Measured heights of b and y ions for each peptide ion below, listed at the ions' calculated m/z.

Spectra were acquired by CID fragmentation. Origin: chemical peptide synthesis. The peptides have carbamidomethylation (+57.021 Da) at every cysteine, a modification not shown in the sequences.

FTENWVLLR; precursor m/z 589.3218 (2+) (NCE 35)
- 175.119;7 = y1
- 249.123;22 = b2
- 250.681;1 = y4^2+
- 288.203;32 = y2
- 343.721;1 = y5^2+
- 378.166;4 = b3
- 400.742;3 = y6^2+
- 401.287;76 = y3
- 465.264;7 = y7^2+
- 492.209;11 = b4
- 500.355;85 = y4
- 678.288;24 = b5
- 686.435;38 = y5
- 777.357;17 = b6
- 800.478;54 = y6
- 890.441;10 = b7
- 929.520;100 = y7
- 1003.525;11 = b8
- 1030.568;12 = y8

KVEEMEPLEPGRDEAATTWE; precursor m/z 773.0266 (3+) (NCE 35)
- 228.171;1 = b2
- 309.152;1 = b5^2+
- 334.140;13 = y2
- 357.213;2 = b3
- 422.199;1 = b7^2+
- 435.187;7 = y3
- 478.742;2 = b8^2+
- 486.256;1 = b4
- 536.235;7 = y4
- 543.263;5 = b9^2+
- 568.254;1 = y10^2+
- 607.272;2 = y5
- 616.781;19 = y11^2+
- 617.296;18 = b5
- 620.300;2 = b11^2+
- 678.309;3 = y6
- 681.302;5 = y12^2+
- 698.350;2 = b12^2+
- 746.339;8 = b6
- 786.370;2 = y14^2+
- 807.352;1 = y7
- 820.385;7 = b14^2+
- 843.392;1 = b7
- 850.892;1 = y15^2+
- 855.904;12 = b15^2+
- 891.422;41 = b16^2+
- 916.412;1 = y16^2+
- 922.379;1 = y8
- 941.946;56 = b17^2+
- 956.476;4 = b8
- 980.933;2 = y17^2+
- 992.470;100 = b18^2+
- 1045.455;1 = y18^2+
- 1078.480;1 = y9
- 1085.510;56 = b19^2+
- 1085.518;56 = b9
- 1094.989;1 = y19^2+
- 1135.501;1 = y10
- 1182.571;1 = b10
- 1232.554;4 = y11
- 1239.593;1 = b11
- 1361.597;1 = y12
- 1510.721;1 = b13

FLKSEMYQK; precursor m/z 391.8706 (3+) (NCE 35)
- 138.089;1 = y2^2+
- 147.113;3 = y1
- 195.131;1 = b3^2+
- 219.621;4 = y3^2+
- 238.647;1 = b4^2+
- 261.160;10 = b2
- 275.171;3 = y2
- 285.141;7 = y4^2+
- 303.168;7 = b5^2+
- 368.689;4 = b6^2+
- 393.179;1 = y6^2+
- 438.235;36 = y3
- 450.220;2 = b7^2+
- 457.226;100 = y7^2+
- 476.287;3 = b4
- 513.768;46 = y8^2+
- 514.250;45 = b8^2+
- 569.275;12 = y4
- 605.329;10 = b5
- 698.318;1 = y5
- 736.370;4 = b6
- 785.350;7 = y6
- 899.433;1 = b7
- 913.445;1 = y7

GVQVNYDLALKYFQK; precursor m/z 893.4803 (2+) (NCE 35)
- 275.171;4 = y2
- 285.156;22 = b3
- 384.224;12 = b4
- 422.240;29 = y3
- 449.263;1 = y7^2+
- 498.267;8 = b5
- 505.805;4 = y8^2+
- 563.319;6 = y9^2+
- 585.303;88 = y4
- 601.332;3 = b11^2+
- 661.330;14 = b6
- 701.872;14 = y11^2+
- 713.398;54 = y5
- 751.406;52 = y12^2+
- 756.398;5 = b13^2+
- 776.357;26 = b7
- 815.435;62 = y13^2+
- 820.428;8 = b14^2+
- 826.482;56 = y6
- 897.519;6 = y7
- 960.479;27 = b9
- 1010.603;100 = y8
- 1073.563;31 = b10
- 1125.630;75 = y9
- 1201.658;10 = b11
- 1288.694;52 = y10
- 1364.721;36 = b12
- 1402.737;84 = y11
- 1501.805;29 = y12
- 1511.789;28 = b13
- 1629.864;3 = y13
- 1639.848;23 = b14

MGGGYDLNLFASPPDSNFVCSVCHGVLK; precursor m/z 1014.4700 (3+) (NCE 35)
- 277.176;1 = y5^2+
- 357.192;1 = y6^2+
- 359.265;1 = y3
- 416.287;1 = y4
- 450.242;1 = y8^2+
- 466.175;1 = b5
- 530.257;2 = y9^2+
- 553.346;1 = y5
- 581.202;5 = b6
- 653.326;1 = y11^2+
- 694.286;4 = b7
- 710.347;1 = y12^2+
- 713.376;4 = y6
- 753.863;2 = y13^2+
- 808.329;4 = b8
- 811.377;3 = y14^2+
- 812.445;3 = y7
- 859.903;4 = y15^2+
- 908.429;100 = y16^2+
- 921.413;12 = b9
- 951.945;41 = y17^2+
- 987.464;48 = y18^2+
- 1059.507;4 = y9
- 1060.998;21 = y19^2+
- 1068.482;7 = b10
- 1117.540;20 = y20^2+
- 1139.519;6 = b11
- 1158.576;4 = y10
- 1174.562;26 = y21^2+
- 1226.551;10 = b12
- 1231.104;5 = y22^2+
- 1305.644;2 = y11
- 1313.562;1 = b24^2+
- 1323.604;1 = b13
- 1342.072;2 = b25^2+
- 1391.607;3 = b26^2+
- 1419.687;2 = y12
- 1427.170;1 = y26^2+
- 1455.681;4 = y27^2+
- 1506.719;1 = y13
- 1535.683;1 = b15
- 1621.746;1 = y14
- 1622.716;1 = b16
- 1718.799;1 = y15
- 1815.852;1 = y16
- 1883.827;1 = b18
- 1982.895;1 = b19

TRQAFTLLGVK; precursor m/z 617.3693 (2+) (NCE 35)
- 246.181;9 = y2
- 258.156;9 = b2
- 265.189;1 = y5^2+
- 303.203;38 = y3
- 353.188;1 = b6^2+
- 386.215;6 = b3
- 389.247;1 = y7^2+
- 409.730;5 = b7^2+
- 416.287;30 = y4
- 424.766;4 = y8^2+
- 457.252;17 = b4
- 466.272;5 = b8^2+
- 494.782;17 = b9^2+
- 529.371;13 = y5
- 544.317;5 = b10^2+
- 566.846;6 = y10^2+
- 604.320;12 = b5
- 630.419;12 = y6
- 705.368;15 = b6
- 777.487;12 = y7
- 818.452;49 = b7
- 848.524;14 = y8
- 931.536;79 = b8
- 976.583;30 = y9
- 988.557;100 = b9
- 1087.626;99 = b10

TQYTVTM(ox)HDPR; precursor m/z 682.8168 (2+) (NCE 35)
- 230.114;2 = b2
- 272.172;60 = y2
- 336.150;1 = y5^2+
- 387.199;1 = y3
- 393.177;2 = b3
- 486.732;1 = y8^2+
- 494.225;2 = b4
- 568.264;4 = y9^2+
- 593.293;1 = b5
- 595.761;1 = b10^2+
- 671.293;1 = y5
- 772.341;6 = y6
- 841.376;1 = b7
- 871.409;5 = y7
- 972.457;5 = y8
- 978.435;1 = b8
- 1093.462;100 = b9
- 1135.520;3 = y9
- 1190.515;1 = b10

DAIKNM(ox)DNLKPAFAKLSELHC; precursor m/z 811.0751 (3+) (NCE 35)
- 279.621;1 = y4^2+
- 300.155;5 = b3
- 316.107;19 = y2
- 323.137;1 = y5^2+
- 345.168;1 = b6^2+
- 402.681;1 = b7^2+
- 428.250;3 = b4
- 429.191;19 = y3
- 459.703;2 = b8^2+
- 479.245;1 = y8^2+
- 516.245;8 = b9^2+
- 542.293;7 = b5
- 552.779;6 = y9^2+
- 558.234;7 = y4
- 580.292;6 = b10^2+
- 588.298;4 = y10^2+
- 628.819;8 = b11^2+
- 636.824;53 = y11^2+
- 645.266;22 = y5
- 664.337;4 = b12^2+
- 689.329;6 = b6
- 700.871;21 = y12^2+
- 737.872;7 = b13^2+
- 758.350;62 = y6
- 773.390;34 = b14^2+
- 804.356;1 = b7
- 814.435;12 = y14^2+
- 837.438;13 = b15^2+
- 871.948;7 = y15^2+
- 886.445;22 = y7
- 893.980;16 = b16^2+
- 918.399;11 = b8
- 937.496;11 = b17^2+
- 945.466;17 = y16^2+
- 957.482;32 = y8
- 1002.017;78 = b18^2+
- 1002.487;78 = y17^2+
- 1031.483;32 = b9
- 1058.559;37 = b19^2+
- 1066.535;34 = y18^2+
- 1104.551;14 = y9
- 1123.077;2 = y19^2+
- 1127.089;33 = b20^2+
- 1158.596;2 = y20^2+
- 1159.578;31 = b10
- 1175.588;8 = y10
- 1256.630;2 = b11
- 1272.641;100 = y11
- 1327.667;1 = b12
- 1400.735;3 = y12
- 1474.736;1 = b13
- 1513.820;1 = y13
- 1545.773;1 = b14
- 1627.862;1 = y14
- 1673.868;1 = b15

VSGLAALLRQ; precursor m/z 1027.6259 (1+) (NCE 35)
- 303.178;2 = y2
- 357.213;4 = b4
- 416.262;6 = y3
- 428.250;4 = b5
- 499.287;12 = b6
- 529.346;6 = y4
- 600.383;8 = y5
- 612.372;25 = b7
- 671.420;11 = y6
- 725.456;12 = b8
- 784.504;10 = y7
- 841.525;16 = y8
- 881.557;100 = b9
- 928.557;4 = y9

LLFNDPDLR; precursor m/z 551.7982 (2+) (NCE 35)
- 175.119;2 = y1
- 227.175;25 = b2
- 250.645;1 = y4^2+
- 288.203;32 = y2
- 308.158;1 = y5^2+
- 365.180;1 = y6^2+
- 374.244;7 = b3
- 403.230;2 = y3
- 438.714;40 = y7^2+
- 488.287;5 = b4
- 495.256;9 = y8^2+
- 500.283;45 = y4
- 603.314;21 = b5
- 615.310;17 = y5
- 700.366;1 = b6
- 729.353;35 = y6
- 815.393;22 = b7
- 876.421;100 = y7
- 928.477;2 = b8
- 989.505;2 = y8

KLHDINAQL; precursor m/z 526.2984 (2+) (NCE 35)
- 242.186;7 = b2
- 260.160;4 = y2
- 304.182;1 = b5^2+
- 331.198;2 = y3
- 361.203;3 = b6^2+
- 379.245;7 = b3
- 396.722;9 = b7^2+
- 405.709;16 = y7^2+
- 445.241;3 = y4
- 460.751;100 = b8^2+
- 494.272;6 = b4
- 558.325;2 = y5
- 607.356;11 = b5
- 673.352;2 = y6
- 721.399;6 = b6
- 792.436;11 = b7
- 810.410;4 = y7
- 920.495;3 = b8
- 923.495;1 = y8

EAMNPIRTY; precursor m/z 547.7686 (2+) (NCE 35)
- 182.081;6 = y1
- 201.087;4 = b2
- 283.129;27 = y2
- 325.187;4 = y5^2+
- 332.127;4 = b3
- 382.208;6 = y6^2+
- 406.708;1 = b7^2+
- 439.230;36 = y3
- 446.170;12 = b4
- 447.729;12 = y7^2+
- 457.232;11 = b8^2+
- 483.247;1 = y8^2+
- 552.314;1 = y4
- 649.367;100 = y5
- 656.307;4 = b6
- 763.410;20 = y6
- 812.408;16 = b7
- 894.450;6 = y7
- 913.456;5 = b8
- 965.487;1 = y8

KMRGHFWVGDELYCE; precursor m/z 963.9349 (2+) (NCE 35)
- 308.091;9 = y2
- 416.244;4 = b3
- 471.154;18 = y3
- 472.240;3 = b7^2+
- 473.265;1 = b4
- 521.774;1 = b8^2+
- 550.285;3 = b9^2+
- 584.238;4 = y4
- 607.798;5 = b10^2+
- 610.324;10 = b5
- 672.319;5 = b11^2+
- 713.281;10 = y5
- 727.806;2 = y11^2+
- 728.861;13 = b12^2+
- 756.317;2 = y12^2+
- 757.393;22 = b6
- 810.393;52 = b13^2+
- 828.308;2 = y6
- 834.367;7 = y13^2+
- 885.329;10 = y7
- 890.408;100 = b14^2+
- 899.887;37 = y14^2+
- 943.472;24 = b7
- 984.398;6 = y8
- 1042.540;51 = b8
- 1099.562;14 = b9
- 1170.477;18 = y9
- 1214.589;55 = b10
- 1317.546;5 = y10
- 1343.631;15 = b11
- 1454.604;3 = y11
- 1456.715;23 = b12
- 1511.626;3 = y12
- 1619.779;11 = b13
- 1667.727;2 = y13
- 1779.809;1 = b14
- 1798.768;1 = y14

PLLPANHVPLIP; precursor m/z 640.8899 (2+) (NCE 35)
- 211.144;2 = b2
- 229.155;1 = y2
- 324.228;4 = b3
- 342.239;1 = y3
- 372.214;1 = b7^2+
- 395.235;1 = y7^2+
- 421.281;1 = b4
- 430.753;1 = y8^2+
- 439.292;2 = y4
- 470.274;3 = b9^2+
- 479.279;1 = y9^2+
- 492.318;1 = b5
- 526.816;26 = b10^2+
- 535.821;1 = y10^2+
- 538.360;1 = y5
- 583.358;100 = b11^2+
- 592.364;1 = y11^2+
- 606.361;1 = b6
- 743.420;1 = b7
- 842.488;9 = b8
- 860.499;1 = y8
- 939.541;3 = b9
- 957.552;5 = y9
- 1052.625;4 = b10
- 1070.636;1 = y10
- 1165.709;10 = b11